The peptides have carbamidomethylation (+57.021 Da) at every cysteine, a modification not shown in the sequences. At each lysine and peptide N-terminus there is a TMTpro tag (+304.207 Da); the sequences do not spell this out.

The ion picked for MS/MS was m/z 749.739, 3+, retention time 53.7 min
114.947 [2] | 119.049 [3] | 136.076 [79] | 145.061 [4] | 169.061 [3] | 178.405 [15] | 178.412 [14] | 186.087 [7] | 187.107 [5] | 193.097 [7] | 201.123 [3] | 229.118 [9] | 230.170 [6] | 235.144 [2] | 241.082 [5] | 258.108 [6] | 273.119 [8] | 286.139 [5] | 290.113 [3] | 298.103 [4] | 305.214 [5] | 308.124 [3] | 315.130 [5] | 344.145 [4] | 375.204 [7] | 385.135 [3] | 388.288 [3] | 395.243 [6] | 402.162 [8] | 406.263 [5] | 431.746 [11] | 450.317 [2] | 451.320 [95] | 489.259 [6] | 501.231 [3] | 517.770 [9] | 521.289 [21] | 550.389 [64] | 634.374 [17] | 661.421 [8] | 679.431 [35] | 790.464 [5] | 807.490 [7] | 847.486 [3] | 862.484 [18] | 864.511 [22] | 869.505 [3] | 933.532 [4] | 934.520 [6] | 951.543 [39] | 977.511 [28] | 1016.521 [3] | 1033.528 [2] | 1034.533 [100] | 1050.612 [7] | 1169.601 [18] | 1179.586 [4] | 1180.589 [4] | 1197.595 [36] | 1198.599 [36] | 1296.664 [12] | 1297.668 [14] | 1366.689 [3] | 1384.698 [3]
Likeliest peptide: TDLDLDGYVSGQEVK
Certainty: almost certain
Alternatives: none
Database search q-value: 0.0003 | Protein's organism: Homo sapiens | Measured neutral mass: 2246.195 Da | Order not shown by the fragments: D4-L5
Peak labels: 136.076 is imm(Y); 145.061 is internal-SG; 186.087 is internal-GQ; 187.107 is internal-VS; 201.123 is internal-DL-CO; 229.118 is internal-DL; 258.108 is internal-QE; 273.119 is internal-SGQ; 286.139 is internal-LDG; 305.214 is cleaved tag; 315.130 is internal-GQE; 344.145 is internal-DLD; 395.243 is y4-H2O++; 402.162 is internal-SGQE; 406.263 is b1; 451.320 is y1; 521.289 is b2; 550.389 is y2; 634.374 is b3; 661.421 is y3-H2O; 679.431 is y3; 790.464 is y4-NH3; 807.490 is y4; 847.486 is y5-NH3; 862.484 is b5; 864.511 is y5; 933.532 is y6-H2O; 934.520 is y6-NH3; 951.543 is y6; 977.511 is b6; 1016.521 is b7-H2O; 1034.533 is b7; 1050.612 is y7; 1169.601 is a8; 1179.586 is b8-H2O; 1180.589 is b8-H2O M+1; 1197.595 is b8; 1198.599 is b8 M+1; 1296.664 is b9; 1297.668 is b9 M+1

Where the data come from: Sample source (organism): Homo sapiens. Sample conditions: strain: HCT116; material: cell lysate; extract: soluble fraction after 48-58 °C heat gradient; multiplexed treatments: water control, O-acetyl-ADP-ribose, ADP-ribose, nicotinamide, NAD, AMP (1 mM each). Digestion protease: trypsin. Acquisition details: instrument Orbitrap Fusion Lumos, fragmentation HCD.